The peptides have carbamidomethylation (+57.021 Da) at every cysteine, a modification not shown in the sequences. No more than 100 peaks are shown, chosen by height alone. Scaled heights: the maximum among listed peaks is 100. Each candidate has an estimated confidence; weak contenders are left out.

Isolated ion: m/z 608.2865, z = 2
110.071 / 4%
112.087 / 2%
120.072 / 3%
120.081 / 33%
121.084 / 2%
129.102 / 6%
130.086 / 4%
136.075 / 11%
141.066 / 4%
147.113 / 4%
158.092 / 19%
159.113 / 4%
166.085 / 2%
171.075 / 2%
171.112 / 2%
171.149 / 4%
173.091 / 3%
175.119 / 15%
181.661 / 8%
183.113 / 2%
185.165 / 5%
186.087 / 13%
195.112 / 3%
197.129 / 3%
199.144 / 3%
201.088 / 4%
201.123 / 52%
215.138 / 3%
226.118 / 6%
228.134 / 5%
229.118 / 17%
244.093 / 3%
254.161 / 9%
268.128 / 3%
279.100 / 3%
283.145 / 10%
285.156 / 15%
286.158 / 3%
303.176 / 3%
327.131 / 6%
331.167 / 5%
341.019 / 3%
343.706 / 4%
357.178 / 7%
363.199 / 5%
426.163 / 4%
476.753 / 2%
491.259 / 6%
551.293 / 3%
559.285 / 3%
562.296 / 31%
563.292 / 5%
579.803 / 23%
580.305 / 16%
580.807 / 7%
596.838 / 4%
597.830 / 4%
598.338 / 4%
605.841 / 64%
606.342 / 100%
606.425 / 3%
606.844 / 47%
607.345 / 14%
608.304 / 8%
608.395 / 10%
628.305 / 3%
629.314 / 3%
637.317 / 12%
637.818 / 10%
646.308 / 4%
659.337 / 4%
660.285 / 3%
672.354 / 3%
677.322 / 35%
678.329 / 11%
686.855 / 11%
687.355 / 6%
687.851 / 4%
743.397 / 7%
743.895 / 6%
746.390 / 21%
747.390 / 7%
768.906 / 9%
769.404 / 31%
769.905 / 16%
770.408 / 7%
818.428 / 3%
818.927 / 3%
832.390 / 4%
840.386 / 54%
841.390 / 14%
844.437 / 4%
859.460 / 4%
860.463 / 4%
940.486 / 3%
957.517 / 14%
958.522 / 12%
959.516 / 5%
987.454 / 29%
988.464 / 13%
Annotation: 175.119 y(1) +R, 363.199 y(3) +ST, 491.259 y(4) +Q, 562.296 y(5) +A, 677.322 y(6) +D, 840.386 y(7) +Y, 987.454 y(8) +F, 229.118 b(2) +DL, 158.092 y(1)-NH3, 201.123 a(2), 426.163 internal FYD, 112.087 Imm-R-NH3, 120.081 Imm-F, 136.075 Imm-Y, 121.084 Imm-F isotope, 678.329 y(6) isotope, 841.390 y(7) isotope, 988.464 y(8) isotope
ID: DLFYDAQSTR, confident, 99%
Modified residues: none
Elemental formula: C53H78N14O19
Intensity explained: 33%
Cleavages seen: 7 of 9
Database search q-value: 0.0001
From protein: Oligopeptide-binding protein OppA (oppA, P9WGU5)
Organism: Mycobacterium tuberculosis
Residues whose order the peaks leave open: D1-L2, S8-T9

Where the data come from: The material is from Mycobacterium tuberculosis H37Rv. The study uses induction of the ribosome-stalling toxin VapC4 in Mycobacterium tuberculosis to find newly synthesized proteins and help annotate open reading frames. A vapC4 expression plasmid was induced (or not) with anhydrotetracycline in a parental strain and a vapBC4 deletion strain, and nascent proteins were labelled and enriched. Digestion: trypsin. Spectra were acquired on Orbitrap Eclipse.